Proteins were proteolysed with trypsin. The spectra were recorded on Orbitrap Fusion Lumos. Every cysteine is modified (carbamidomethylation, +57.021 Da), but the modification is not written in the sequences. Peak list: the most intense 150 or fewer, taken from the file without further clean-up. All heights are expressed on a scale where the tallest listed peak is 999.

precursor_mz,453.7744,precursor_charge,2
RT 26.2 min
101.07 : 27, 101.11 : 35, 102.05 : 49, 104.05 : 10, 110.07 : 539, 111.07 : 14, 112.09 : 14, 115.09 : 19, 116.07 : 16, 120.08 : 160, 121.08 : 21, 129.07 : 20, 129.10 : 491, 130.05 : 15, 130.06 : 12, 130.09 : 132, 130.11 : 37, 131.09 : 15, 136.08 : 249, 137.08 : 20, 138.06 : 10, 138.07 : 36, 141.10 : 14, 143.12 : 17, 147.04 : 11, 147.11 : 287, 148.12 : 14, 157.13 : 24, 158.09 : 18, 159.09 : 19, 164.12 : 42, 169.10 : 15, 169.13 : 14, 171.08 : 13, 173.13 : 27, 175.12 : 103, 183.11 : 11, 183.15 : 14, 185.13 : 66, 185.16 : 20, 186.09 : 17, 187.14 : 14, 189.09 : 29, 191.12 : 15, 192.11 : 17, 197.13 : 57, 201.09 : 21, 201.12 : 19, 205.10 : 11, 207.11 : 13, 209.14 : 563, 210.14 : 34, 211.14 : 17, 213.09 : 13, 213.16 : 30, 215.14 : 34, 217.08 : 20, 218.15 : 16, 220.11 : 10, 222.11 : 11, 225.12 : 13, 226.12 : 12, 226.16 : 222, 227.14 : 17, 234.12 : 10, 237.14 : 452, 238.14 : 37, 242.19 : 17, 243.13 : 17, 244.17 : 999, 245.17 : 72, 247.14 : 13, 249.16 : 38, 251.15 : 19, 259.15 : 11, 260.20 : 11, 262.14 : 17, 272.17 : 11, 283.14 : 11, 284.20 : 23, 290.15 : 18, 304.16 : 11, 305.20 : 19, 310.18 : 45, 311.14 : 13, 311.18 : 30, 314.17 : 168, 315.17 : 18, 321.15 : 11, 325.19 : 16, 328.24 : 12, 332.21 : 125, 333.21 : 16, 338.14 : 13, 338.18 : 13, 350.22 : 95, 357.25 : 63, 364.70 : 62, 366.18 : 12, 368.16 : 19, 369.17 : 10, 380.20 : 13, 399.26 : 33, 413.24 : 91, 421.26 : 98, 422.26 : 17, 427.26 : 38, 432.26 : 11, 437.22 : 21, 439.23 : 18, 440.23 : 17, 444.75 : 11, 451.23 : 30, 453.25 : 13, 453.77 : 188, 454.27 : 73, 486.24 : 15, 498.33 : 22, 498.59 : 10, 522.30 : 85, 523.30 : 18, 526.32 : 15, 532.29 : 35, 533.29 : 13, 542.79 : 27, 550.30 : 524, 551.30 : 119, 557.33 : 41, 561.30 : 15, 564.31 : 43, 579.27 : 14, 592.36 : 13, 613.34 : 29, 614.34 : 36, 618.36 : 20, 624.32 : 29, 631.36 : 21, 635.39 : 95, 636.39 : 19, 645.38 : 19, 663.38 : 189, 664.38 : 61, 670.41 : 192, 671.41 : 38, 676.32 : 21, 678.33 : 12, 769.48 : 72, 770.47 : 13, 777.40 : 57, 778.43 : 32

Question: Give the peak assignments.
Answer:
* 147.11 = y1
* 244.17 = y2
* 357.25 = y3
* 557.33 = y5
* 670.41 = y6
* 769.48 = y7
* 237.14 = b2
* 350.22 = b3
* 421.26 = b4
* 550.30 = b5
* 663.38 = b6
* 129.10 = y1-H2O
* 130.09 = y1-NH3
* 226.16 = y2-H2O
* 227.14 = y2-NH3
* 332.21 = b3-H2O
* 532.29 = b5-H2O
* 645.38 = b6-H2O
* 209.14 = a2
* 522.30 = a5
* 635.39 = a6
* 453.77 = precursor^2+
* 157.13 = int. LA-CO
* 183.15 = int. IP-CO
* 185.13 = int. LA
* 185.16 = int. VL-CO
* 201.09 = int. AE
* 211.14 = int. IP
* 213.16 = int. VL
* 215.14 = int. EI-CO
* 225.12 = int. EI-H2O
* 243.13 = int. EI
* 284.20 = int. VLA
* 314.17 = int. LAE
* 413.24 = int. VLAE
* 427.26 = int. LAEI
* 101.11 = imm(K)
* 102.05 = imm(E)
* 110.07 = imm(H)
* 111.07 = imm(H) M+1
* 131.09 = y1-NH3 M+1
* 148.12 = y1 M+1
* 210.14 = a2 M+1
* 238.14 = b2 M+1
* 245.17 = y2 M+1
* 315.17 = int. LAE M+1
* 333.21 = b3-H2O M+1
* 422.26 = b4 M+1
* 454.27 = precursor^2+ M+1
* 533.29 = b5-H2O M+1
* 551.30 = b5 M+1
* 636.39 = a6 M+1
* 664.38 = b6 M+1
* 671.41 = y6 M+1

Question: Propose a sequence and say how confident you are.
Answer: HVLAEIPK
How sure: 99%

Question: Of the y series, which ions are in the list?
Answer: y1, y2, y3, y5, y6 and y7.

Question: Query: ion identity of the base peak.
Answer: The annotation at m/z 244.17 is y2, which stands for the last 2 residues (PK), charge 1+.

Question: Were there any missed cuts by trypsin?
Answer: Count: 0.

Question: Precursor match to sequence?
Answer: Referenced to the computed m/z of 453.7740, the error is +0.9 ppm.